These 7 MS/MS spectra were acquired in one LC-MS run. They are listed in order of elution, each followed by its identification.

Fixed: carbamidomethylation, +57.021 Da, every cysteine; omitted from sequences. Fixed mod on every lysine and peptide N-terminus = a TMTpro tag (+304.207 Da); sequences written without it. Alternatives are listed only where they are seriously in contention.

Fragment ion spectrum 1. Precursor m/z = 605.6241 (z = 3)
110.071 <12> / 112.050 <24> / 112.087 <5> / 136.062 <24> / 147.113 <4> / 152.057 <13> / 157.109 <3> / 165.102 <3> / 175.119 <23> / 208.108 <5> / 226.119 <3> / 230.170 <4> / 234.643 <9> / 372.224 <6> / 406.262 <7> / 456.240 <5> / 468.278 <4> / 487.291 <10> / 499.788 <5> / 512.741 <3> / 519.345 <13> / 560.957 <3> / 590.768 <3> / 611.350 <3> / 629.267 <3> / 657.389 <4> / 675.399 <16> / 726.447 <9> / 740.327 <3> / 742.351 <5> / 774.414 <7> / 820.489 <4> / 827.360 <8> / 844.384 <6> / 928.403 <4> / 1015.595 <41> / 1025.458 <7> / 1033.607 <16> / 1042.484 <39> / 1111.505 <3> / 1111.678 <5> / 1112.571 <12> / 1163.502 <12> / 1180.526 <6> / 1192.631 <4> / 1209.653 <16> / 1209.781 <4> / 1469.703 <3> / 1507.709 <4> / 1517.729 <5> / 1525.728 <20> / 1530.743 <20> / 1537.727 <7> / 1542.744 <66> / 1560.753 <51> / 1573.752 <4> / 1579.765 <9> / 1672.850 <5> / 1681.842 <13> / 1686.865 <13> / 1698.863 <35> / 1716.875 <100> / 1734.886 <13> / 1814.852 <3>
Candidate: TISS(ph)PTSCEHRR
Match confidence: 95%
Close rivals: none
Protein match: Sprouty-related, EVH1 domain-containing protein 2 (Spred2, Q3C2P8)
Peak identities:
110.071 <12> immonium H / 112.050 <24> unknown / 112.087 <5> immonium R-NH3 / 136.062 <24> unknown / 147.113 <4> unknown / 152.057 <13> unknown / 157.109 <3> y(1)-H2O / 165.102 <3> unknown / 175.119 <23> y(1) / 208.108 <5> unknown / 226.119 <3> unknown / 230.170 <4> unknown / 234.643 <9> y(3) 2+ / 372.224 <6> unknown / 406.262 <7> b(1) / 456.240 <5> unknown / 468.278 <4> y(3) / 487.291 <10> unknown / 499.788 <5> unknown / 512.741 <3> y(8)-H2O 2+ / 519.345 <13> b(2) / 560.957 <3> unknown / 590.768 <3> unknown / 611.350 <3> unknown / 629.267 <3> unknown / 657.389 <4> unknown / 675.399 <16> b(4)-H3PO4 / 726.447 <9> unknown / 740.327 <3> y(5)-NH3 / 742.351 <5> unknown / 774.414 <7> unknown / 820.489 <4> unknown / 827.360 <8> y(6)-NH3 / 844.384 <6> y(6) / 928.403 <4> y(7)-NH3 / 1015.595 <41> unknown / 1025.458 <7> y(8)-NH3 / 1033.607 <16> unknown / 1042.484 <39> y(8) / 1111.505 <3> y(9)-H3PO4 / 1111.678 <5> unknown / 1112.571 <12> unknown / 1163.502 <12> unknown / 1180.526 <6> unknown / 1192.631 <4> unknown / 1209.653 <16> unknown / 1209.781 <4> unknown / 1469.703 <3> unknown / 1507.709 <4> unknown / 1517.729 <5> unknown / 1525.728 <20> unknown / 1530.743 <20> unknown / 1537.727 <7> unknown / 1542.744 <66> unknown / 1560.753 <51> unknown / 1573.752 <4> unknown / 1579.765 <9> unknown / 1672.850 <5> unknown / 1681.842 <13> unknown / 1686.865 <13> unknown / 1698.863 <35> unknown / 1716.875 <100> unknown / 1734.886 <13> unknown / 1814.852 <3> parent

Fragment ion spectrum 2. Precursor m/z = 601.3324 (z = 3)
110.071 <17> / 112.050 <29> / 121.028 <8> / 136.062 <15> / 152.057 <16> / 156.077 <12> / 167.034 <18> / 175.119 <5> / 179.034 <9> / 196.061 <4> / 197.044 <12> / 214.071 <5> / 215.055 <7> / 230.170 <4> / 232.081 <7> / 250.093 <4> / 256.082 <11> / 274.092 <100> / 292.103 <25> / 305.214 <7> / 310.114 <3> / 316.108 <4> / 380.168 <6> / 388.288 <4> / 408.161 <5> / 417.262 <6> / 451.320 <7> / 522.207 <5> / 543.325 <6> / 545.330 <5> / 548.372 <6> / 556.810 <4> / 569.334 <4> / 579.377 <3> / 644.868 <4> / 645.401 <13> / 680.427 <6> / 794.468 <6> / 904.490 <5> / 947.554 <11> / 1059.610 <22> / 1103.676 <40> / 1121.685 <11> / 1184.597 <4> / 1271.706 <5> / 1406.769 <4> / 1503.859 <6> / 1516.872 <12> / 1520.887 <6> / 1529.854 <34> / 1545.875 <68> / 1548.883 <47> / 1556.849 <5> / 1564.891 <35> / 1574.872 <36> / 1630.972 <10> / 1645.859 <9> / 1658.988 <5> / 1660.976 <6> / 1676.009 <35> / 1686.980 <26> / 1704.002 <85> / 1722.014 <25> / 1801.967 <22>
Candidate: TRT(ph)PEERPK
Match confidence: 85%
Close rivals: T(ph)RTPEERPK (5%)
These differ only in where the modification sits.
Protein match: Amyloid-beta A4 precursor protein-binding family A member 2 (Apba2, O35431)
Peak identities, taking the likeliest candidate:
110.071 <17> unknown / 112.050 <29> unknown / 121.028 <8> unknown / 136.062 <15> unknown / 152.057 <16> unknown / 156.077 <12> unknown / 167.034 <18> unknown / 175.119 <5> unknown / 179.034 <9> unknown / 196.061 <4> unknown / 197.044 <12> unknown / 214.071 <5> unknown / 215.055 <7> unknown / 230.170 <4> unknown / 232.081 <7> unknown / 250.093 <4> unknown / 256.082 <11> unknown / 274.092 <100> unknown / 292.103 <25> unknown / 305.214 <7> cleaved tag / 310.114 <3> unknown / 316.108 <4> unknown / 380.168 <6> unknown / 388.288 <4> unknown / 408.161 <5> unknown / 417.262 <6> y(4) 2+ / 451.320 <7> y(1) / 522.207 <5> unknown / 543.325 <6> unknown / 545.330 <5> b(2)-NH3 / 548.372 <6> y(2) / 556.810 <4> unknown / 569.334 <4> unknown / 579.377 <3> unknown / 644.868 <4> unknown / 645.401 <13> b(3)-H3PO4 / 680.427 <6> unknown / 794.468 <6> unknown / 904.490 <5> unknown / 947.554 <11> unknown / 1059.610 <22> y(6) / 1103.676 <40> unknown / 1121.685 <11> unknown / 1184.597 <4> unknown / 1271.706 <5> unknown / 1406.769 <4> unknown / 1503.859 <6> unknown / 1516.872 <12> unknown / 1520.887 <6> unknown / 1529.854 <34> unknown / 1545.875 <68> unknown / 1548.883 <47> unknown / 1556.849 <5> unknown / 1564.891 <35> unknown / 1574.872 <36> unknown / 1630.972 <10> unknown / 1645.859 <9> unknown / 1658.988 <5> unknown / 1660.976 <6> unknown / 1676.009 <35> unknown / 1686.980 <26> unknown / 1704.002 <85> unknown / 1722.014 <25> unknown / 1801.967 <22> unknown

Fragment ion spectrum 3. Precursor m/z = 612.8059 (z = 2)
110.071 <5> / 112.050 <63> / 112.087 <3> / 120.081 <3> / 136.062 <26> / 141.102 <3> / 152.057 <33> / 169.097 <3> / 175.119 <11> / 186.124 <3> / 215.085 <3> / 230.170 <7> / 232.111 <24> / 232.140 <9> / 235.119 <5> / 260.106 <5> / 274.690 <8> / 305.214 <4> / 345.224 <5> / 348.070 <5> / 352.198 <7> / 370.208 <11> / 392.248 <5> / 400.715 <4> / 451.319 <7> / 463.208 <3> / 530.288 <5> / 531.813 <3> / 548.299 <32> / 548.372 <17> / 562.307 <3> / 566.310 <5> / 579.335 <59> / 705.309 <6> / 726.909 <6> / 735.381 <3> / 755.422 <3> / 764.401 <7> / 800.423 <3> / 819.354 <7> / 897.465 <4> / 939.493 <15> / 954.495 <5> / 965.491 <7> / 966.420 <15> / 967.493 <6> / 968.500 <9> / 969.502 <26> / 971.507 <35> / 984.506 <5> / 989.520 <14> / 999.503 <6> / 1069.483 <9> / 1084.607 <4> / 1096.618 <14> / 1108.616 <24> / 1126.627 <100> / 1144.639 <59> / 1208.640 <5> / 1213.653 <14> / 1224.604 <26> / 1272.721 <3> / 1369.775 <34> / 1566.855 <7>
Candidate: SSS(ph)PHLGR
Match confidence: 85%
Close rivals: SS(ph)SPHLGR (10%)
These differ only in where the modification sits.
Protein match: non-specific serine/threonine protein kinase (Ttbk2, A0A8I6AER0)
Peak identities, taking the likeliest candidate:
110.071 <5> immonium H / 112.050 <63> unknown / 112.087 <3> immonium R-NH3 / 120.081 <3> unknown / 136.062 <26> unknown / 141.102 <3> unknown / 152.057 <33> unknown / 169.097 <3> unknown / 175.119 <11> y(1) / 186.124 <3> unknown / 215.085 <3> unknown / 230.170 <7> unknown / 232.111 <24> unknown / 232.140 <9> y(2) / 235.119 <5> unknown / 260.106 <5> unknown / 274.690 <8> unknown / 305.214 <4> cleaved tag / 345.224 <5> y(3) / 348.070 <5> unknown / 352.198 <7> unknown / 370.208 <11> unknown / 392.248 <5> b(1) / 400.715 <4> unknown / 451.319 <7> unknown / 463.208 <3> unknown / 530.288 <5> unknown / 531.813 <3> unknown / 548.299 <32> b(3)-H3PO4 / 548.372 <17> unknown / 562.307 <3> y(5)-NH3 / 566.310 <5> unknown / 579.335 <59> y(5) / 705.309 <6> unknown / 726.909 <6> unknown / 735.381 <3> unknown / 755.422 <3> unknown / 764.401 <7> unknown / 800.423 <3> unknown / 819.354 <7> unknown / 897.465 <4> unknown / 939.493 <15> unknown / 954.495 <5> unknown / 965.491 <7> unknown / 966.420 <15> unknown / 967.493 <6> unknown / 968.500 <9> unknown / 969.502 <26> unknown / 971.507 <35> unknown / 984.506 <5> unknown / 989.520 <14> unknown / 999.503 <6> unknown / 1069.483 <9> unknown / 1084.607 <4> unknown / 1096.618 <14> unknown / 1108.616 <24> unknown / 1126.627 <100> unknown / 1144.639 <59> unknown / 1208.640 <5> unknown / 1213.653 <14> unknown / 1224.604 <26> parent / 1272.721 <3> unknown / 1369.775 <34> unknown / 1566.855 <7> unknown

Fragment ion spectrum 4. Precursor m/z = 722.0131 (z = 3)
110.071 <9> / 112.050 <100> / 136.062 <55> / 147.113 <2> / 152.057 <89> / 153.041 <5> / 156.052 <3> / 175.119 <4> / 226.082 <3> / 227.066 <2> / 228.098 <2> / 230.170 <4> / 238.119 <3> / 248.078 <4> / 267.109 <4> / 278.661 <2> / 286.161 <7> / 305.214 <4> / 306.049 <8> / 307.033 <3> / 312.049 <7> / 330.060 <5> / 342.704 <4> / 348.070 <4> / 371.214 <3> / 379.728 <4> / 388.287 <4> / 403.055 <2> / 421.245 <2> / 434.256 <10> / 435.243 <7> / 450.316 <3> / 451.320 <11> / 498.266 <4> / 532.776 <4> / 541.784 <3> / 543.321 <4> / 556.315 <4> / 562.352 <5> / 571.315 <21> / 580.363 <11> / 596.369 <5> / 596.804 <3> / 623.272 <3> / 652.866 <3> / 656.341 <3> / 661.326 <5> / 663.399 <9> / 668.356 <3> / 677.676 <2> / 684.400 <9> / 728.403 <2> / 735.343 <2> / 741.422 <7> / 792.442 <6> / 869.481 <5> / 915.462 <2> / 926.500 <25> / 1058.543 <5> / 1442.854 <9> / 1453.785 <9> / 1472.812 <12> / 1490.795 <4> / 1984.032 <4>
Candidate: EHLGQGS(ph)SQEM(ox)EK
Match confidence: 90%
Close rivals: EHLGQGSS(ph)QEM(ox)EK (10%)
These differ only in where the modification sits.
Protein match: Secretogranin-2 (Scg2, P10362)
Peak identities, taking the likeliest candidate:
110.071 <9> immonium H / 112.050 <100> unknown / 136.062 <55> unknown / 147.113 <2> unknown / 152.057 <89> unknown / 153.041 <5> unknown / 156.052 <3> unknown / 175.119 <4> unknown / 226.082 <3> unknown / 227.066 <2> unknown / 228.098 <2> unknown / 230.170 <4> unknown / 238.119 <3> unknown / 248.078 <4> unknown / 267.109 <4> unknown / 278.661 <2> unknown / 286.161 <7> b(2) 2+ / 305.214 <4> cleaved tag / 306.049 <8> unknown / 307.033 <3> unknown / 312.049 <7> unknown / 330.060 <5> unknown / 342.704 <4> b(3) 2+ / 348.070 <4> unknown / 371.214 <3> b(4) 2+ / 379.728 <4> unknown / 388.287 <4> unknown / 403.055 <2> unknown / 421.245 <2> unknown / 434.256 <10> b(1) / 435.243 <7> b(5) 2+ / 450.316 <3> unknown / 451.320 <11> y(1) / 498.266 <4> b(7)-H3PO4 2+ / 532.776 <4> unknown / 541.784 <3> b(8)-H3PO4 2+ / 543.321 <4> a(2) / 556.315 <4> unknown / 562.352 <5> y(2)-H2O / 571.315 <21> b(2) / 580.363 <11> y(2) / 596.369 <5> unknown / 596.804 <3> unknown / 623.272 <3> unknown / 652.866 <3> unknown / 656.341 <3> unknown / 661.326 <5> unknown / 663.399 <9> y(3)-CH4SO / 668.356 <3> unknown / 677.676 <2> unknown / 684.400 <9> b(3) / 728.403 <2> unknown / 735.343 <2> unknown / 741.422 <7> b(4) / 792.442 <6> y(4)-CH4SO / 869.481 <5> b(5) / 915.462 <2> unknown / 926.500 <25> b(6) / 1058.543 <5> unknown / 1442.854 <9> unknown / 1453.785 <9> unknown / 1472.812 <12> unknown / 1490.795 <4> unknown / 1984.032 <4> unknown

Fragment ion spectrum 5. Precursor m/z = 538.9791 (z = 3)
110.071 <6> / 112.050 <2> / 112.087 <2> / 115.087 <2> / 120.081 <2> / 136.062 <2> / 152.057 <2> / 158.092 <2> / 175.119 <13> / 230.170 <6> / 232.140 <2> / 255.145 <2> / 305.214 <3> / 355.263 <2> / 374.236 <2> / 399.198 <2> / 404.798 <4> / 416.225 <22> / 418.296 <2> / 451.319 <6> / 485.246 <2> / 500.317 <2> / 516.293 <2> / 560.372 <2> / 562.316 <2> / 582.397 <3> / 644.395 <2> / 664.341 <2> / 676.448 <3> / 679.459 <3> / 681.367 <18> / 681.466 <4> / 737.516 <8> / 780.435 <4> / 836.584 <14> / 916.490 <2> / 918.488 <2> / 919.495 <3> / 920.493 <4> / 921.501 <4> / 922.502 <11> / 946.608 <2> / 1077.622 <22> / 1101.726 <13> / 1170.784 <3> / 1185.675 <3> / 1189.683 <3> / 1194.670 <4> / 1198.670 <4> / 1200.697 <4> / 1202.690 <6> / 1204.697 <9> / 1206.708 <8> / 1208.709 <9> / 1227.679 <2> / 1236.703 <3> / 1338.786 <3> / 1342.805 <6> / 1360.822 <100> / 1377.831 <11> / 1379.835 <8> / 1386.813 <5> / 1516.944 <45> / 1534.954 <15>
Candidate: KVPVS(ph)PSGR
Match confidence: 99%
Close rivals: none
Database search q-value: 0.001
Protein match: Intraflagellar transport protein 140 homolog (Ift140, F1LY69)
Peak identities:
110.071 <6> unknown / 112.050 <2> unknown / 112.087 <2> immonium R-NH3 / 115.087 <2> unknown / 120.081 <2> unknown / 136.062 <2> unknown / 152.057 <2> unknown / 158.092 <2> y(1)-NH3 / 175.119 <13> y(1) / 230.170 <6> unknown / 232.140 <2> y(2) / 255.145 <2> unknown / 305.214 <3> cleaved tag / 355.263 <2> unknown / 374.236 <2> unknown / 399.198 <2> y(4)-NH3 / 404.798 <4> unknown / 416.225 <22> y(4) / 418.296 <2> unknown / 451.319 <6> unknown / 485.246 <2> y(5)-H3PO4 / 500.317 <2> unknown / 516.293 <2> unknown / 560.372 <2> unknown / 562.316 <2> unknown / 582.397 <3> unknown / 644.395 <2> unknown / 664.341 <2> unknown / 676.448 <3> unknown / 679.459 <3> unknown / 681.367 <18> y(7)-H3PO4 / 681.466 <4> unknown / 737.516 <8> b(1) / 780.435 <4> y(8)-H3PO4 / 836.584 <14> b(2) / 916.490 <2> unknown / 918.488 <2> unknown / 919.495 <3> unknown / 920.493 <4> unknown / 921.501 <4> unknown / 922.502 <11> unknown / 946.608 <2> unknown / 1077.622 <22> unknown / 1101.726 <13> b(5)-H3PO4 / 1170.784 <3> unknown / 1185.675 <3> unknown / 1189.683 <3> unknown / 1194.670 <4> unknown / 1198.670 <4> unknown / 1200.697 <4> unknown / 1202.690 <6> unknown / 1204.697 <9> unknown / 1206.708 <8> unknown / 1208.709 <9> unknown / 1227.679 <2> unknown / 1236.703 <3> unknown / 1338.786 <3> unknown / 1342.805 <6> unknown / 1360.822 <100> unknown / 1377.831 <11> unknown / 1379.835 <8> unknown / 1386.813 <5> unknown / 1516.944 <45> unknown / 1534.954 <15> unknown

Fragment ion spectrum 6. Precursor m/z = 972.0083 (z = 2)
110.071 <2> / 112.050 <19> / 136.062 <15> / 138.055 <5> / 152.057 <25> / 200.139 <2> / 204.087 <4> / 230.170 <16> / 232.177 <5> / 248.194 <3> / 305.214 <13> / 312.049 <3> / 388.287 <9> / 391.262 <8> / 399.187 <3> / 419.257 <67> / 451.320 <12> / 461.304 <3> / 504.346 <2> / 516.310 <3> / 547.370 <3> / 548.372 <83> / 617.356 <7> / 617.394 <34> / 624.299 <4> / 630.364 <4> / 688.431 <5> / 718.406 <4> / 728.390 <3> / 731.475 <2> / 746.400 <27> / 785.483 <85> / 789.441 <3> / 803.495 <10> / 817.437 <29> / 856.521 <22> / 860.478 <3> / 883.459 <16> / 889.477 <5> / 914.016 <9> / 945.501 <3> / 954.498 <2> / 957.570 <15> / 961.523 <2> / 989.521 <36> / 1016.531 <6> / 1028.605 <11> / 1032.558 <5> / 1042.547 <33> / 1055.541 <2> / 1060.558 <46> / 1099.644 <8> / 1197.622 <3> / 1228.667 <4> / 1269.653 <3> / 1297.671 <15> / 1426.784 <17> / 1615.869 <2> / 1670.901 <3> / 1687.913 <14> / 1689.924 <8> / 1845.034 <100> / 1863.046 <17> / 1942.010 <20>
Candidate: NPTEAATAPAS(ph)PK
Match confidence: 99%
Close rivals: none
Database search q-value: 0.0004
Protein match: Neural cell adhesion molecule 1 (Ncam1, A0A8I6ACD2)
Peak identities:
110.071 <2> unknown / 112.050 <19> unknown / 136.062 <15> unknown / 138.055 <5> unknown / 152.057 <25> unknown / 200.139 <2> unknown / 204.087 <4> unknown / 230.170 <16> unknown / 232.177 <5> unknown / 248.194 <3> unknown / 305.214 <13> cleaved tag / 312.049 <3> unknown / 388.287 <9> unknown / 391.262 <8> a(1) / 399.187 <3> internal-PTEA / 419.257 <67> b(1) / 451.320 <12> y(1) / 461.304 <3> unknown / 504.346 <2> unknown / 516.310 <3> b(2) / 547.370 <3> unknown / 548.372 <83> y(2) / 617.356 <7> b(3) / 617.394 <34> y(3)-H3PO4 / 624.299 <4> unknown / 630.364 <4> unknown / 688.431 <5> y(4)-H3PO4 / 718.406 <4> a(4) / 728.390 <3> b(4)-H2O / 731.475 <2> unknown / 746.400 <27> b(4) / 785.483 <85> y(5)-H3PO4 / 789.441 <3> a(5) / 803.495 <10> unknown / 817.437 <29> b(5) / 856.521 <22> y(6)-H3PO4 / 860.478 <3> unknown / 883.459 <16> y(5) / 889.477 <5> unknown / 914.016 <9> unknown / 945.501 <3> unknown / 954.498 <2> y(6) / 957.570 <15> y(7)-H3PO4 / 961.523 <2> a(7) / 989.521 <36> b(7) / 1016.531 <6> unknown / 1028.605 <11> y(8)-H3PO4 / 1032.558 <5> a(8) / 1042.547 <33> b(8)-H2O / 1055.541 <2> y(7) / 1060.558 <46> b(8) / 1099.644 <8> y(9)-H3PO4 / 1197.622 <3> y(9) / 1228.667 <4> unknown / 1269.653 <3> unknown / 1297.671 <15> b(11)-H3PO4 / 1426.784 <17> y(12)-H3PO4 / 1615.869 <2> unknown / 1670.901 <3> unknown / 1687.913 <14> unknown / 1689.924 <8> unknown / 1845.034 <100> unknown / 1863.046 <17> unknown / 1942.010 <20> unknown

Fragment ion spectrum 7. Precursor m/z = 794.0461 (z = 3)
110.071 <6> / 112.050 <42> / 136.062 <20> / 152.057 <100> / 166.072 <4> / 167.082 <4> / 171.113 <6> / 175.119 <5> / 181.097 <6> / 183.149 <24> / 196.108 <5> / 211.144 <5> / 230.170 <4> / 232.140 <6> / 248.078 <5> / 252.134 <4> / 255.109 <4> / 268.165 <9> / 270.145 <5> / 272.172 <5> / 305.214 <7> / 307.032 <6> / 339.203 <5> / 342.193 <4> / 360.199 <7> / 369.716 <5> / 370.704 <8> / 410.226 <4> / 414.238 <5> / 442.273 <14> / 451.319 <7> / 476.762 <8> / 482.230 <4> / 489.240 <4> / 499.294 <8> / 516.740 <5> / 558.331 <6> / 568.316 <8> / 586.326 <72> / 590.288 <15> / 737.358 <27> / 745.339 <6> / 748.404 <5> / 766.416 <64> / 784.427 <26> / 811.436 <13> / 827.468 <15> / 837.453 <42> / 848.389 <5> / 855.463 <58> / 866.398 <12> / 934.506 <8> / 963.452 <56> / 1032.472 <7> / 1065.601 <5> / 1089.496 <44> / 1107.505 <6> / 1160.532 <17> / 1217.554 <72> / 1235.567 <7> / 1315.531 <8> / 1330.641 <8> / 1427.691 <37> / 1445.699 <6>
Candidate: HGSPTAPIGAGS(ph)PEFTEQGR
Match confidence: 99%
Close rivals: none
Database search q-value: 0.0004
Protein match: Pleckstrin homology domain containing A7 (Plekha7, A0A8I6A1V7)
Peak identities:
110.071 <6> immonium H / 112.050 <42> unknown / 136.062 <20> unknown / 152.057 <100> unknown / 166.072 <4> unknown / 167.082 <4> unknown / 171.113 <6> internal-IG / 175.119 <5> y(1) / 181.097 <6> unknown / 183.149 <24> internal-PI-CO / 196.108 <5> unknown / 211.144 <5> internal-PI / 230.170 <4> unknown / 232.140 <6> y(2) / 248.078 <5> unknown / 252.134 <4> internal-PTA-H2O / 255.109 <4> unknown / 268.165 <9> internal-PIG / 270.145 <5> internal-PTA / 272.172 <5> unknown / 305.214 <7> cleaved tag / 307.032 <6> unknown / 339.203 <5> internal-APIG / 342.193 <4> b(4) 2+ / 360.199 <7> y(3) / 369.716 <5> unknown / 370.704 <8> unknown / 410.226 <4> unknown / 414.238 <5> unknown / 442.273 <14> b(1) / 451.319 <7> unknown / 476.762 <8> b(7) 2+ / 482.230 <4> y(8) 2+ / 489.240 <4> y(4) / 499.294 <8> b(2) / 516.740 <5> y(9)-H3PO4 2+ / 558.331 <6> a(3) / 568.316 <8> b(3)-H2O / 586.326 <72> b(3) / 590.288 <15> y(5) / 737.358 <27> y(6) / 745.339 <6> unknown / 748.404 <5> unknown / 766.416 <64> b(5)-H2O / 784.427 <26> b(5) / 811.436 <13> unknown / 827.468 <15> a(6) / 837.453 <42> b(6)-H2O / 848.389 <5> y(7)-H2O / 855.463 <58> b(6) / 866.398 <12> y(7) / 934.506 <8> b(7)-H2O / 963.452 <56> y(8) / 1032.472 <7> y(9)-H3PO4 / 1065.601 <5> b(8) / 1089.496 <44> y(10)-H3PO4 / 1107.505 <6> unknown / 1160.532 <17> y(11)-H3PO4 / 1217.554 <72> y(12)-H3PO4 / 1235.567 <7> unknown / 1315.531 <8> y(12) / 1330.641 <8> y(13)-H3PO4 / 1427.691 <37> y(14)-H3PO4 / 1445.699 <6> unknown

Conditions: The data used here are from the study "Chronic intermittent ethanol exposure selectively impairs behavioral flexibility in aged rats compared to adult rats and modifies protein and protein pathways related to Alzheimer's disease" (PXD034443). Biological source: Rattus norvegicus. Young adult (8 weeks) and aged (70 weeks) rats received ethanol or water by gavage every other day ten times, then were tested for spatial memory and behavioral flexibility. Hippocampal proteomes and phosphoproteomes were compared between ethanol- and water-treated rats within each age group using TMTpro multiplexing, with one plex per age group fractionated into many runs. Sample details: material: hippocampus; time: young adult (8 weeks old at start); extract: phosphopeptide enrichment; tmt mix: ethanol gavage and water gavage rats; fraction: 10. Enzyme used for proteolysis: trypsin. What were the spectra measured on? Q Exactive HF.